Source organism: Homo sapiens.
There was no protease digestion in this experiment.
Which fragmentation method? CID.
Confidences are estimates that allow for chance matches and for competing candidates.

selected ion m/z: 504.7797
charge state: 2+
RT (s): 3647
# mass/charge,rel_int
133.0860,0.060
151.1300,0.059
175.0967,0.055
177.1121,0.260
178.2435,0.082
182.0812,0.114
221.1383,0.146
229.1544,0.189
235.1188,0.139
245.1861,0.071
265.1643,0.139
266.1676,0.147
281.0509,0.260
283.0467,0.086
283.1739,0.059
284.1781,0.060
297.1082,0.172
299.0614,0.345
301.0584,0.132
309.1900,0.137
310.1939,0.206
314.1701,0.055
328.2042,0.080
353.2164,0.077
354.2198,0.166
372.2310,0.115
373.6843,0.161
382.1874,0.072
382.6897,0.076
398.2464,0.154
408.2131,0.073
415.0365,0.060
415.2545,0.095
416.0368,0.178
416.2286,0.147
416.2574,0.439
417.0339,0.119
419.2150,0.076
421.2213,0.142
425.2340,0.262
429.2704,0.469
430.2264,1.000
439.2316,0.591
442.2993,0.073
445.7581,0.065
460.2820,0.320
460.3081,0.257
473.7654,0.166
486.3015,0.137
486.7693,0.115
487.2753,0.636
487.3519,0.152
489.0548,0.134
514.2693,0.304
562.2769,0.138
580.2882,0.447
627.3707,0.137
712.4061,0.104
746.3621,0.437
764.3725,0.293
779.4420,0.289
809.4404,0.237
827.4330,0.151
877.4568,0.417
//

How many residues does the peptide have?
Number of residues: 9.

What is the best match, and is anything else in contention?
PHFPTPSIL [0.99]

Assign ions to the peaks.
430.2264 -> b8-H2O++, 439.2316 -> b8++, 429.2704 -> y4, 580.2882 -> b5, 746.3621 -> b7-H2O, 877.4568 -> b8, 764.3725 -> b7, 373.6843 -> b7-H2O++, 235.1188 -> b2, 562.2769 -> b5-H2O, 627.3707 -> y6, 382.6897 -> b7++, 382.1874 -> b3, 245.1861 -> y2

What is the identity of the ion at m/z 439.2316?
The identity of the m/z 439.2316 peak is b8++: the first 8 residues (PHFPTPSI), charge 2+.

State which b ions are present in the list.
b2, b3, b5, b7 and b8.

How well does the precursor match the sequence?
The m/z should be 504.7793 in theory, so the error is +0.8 ppm.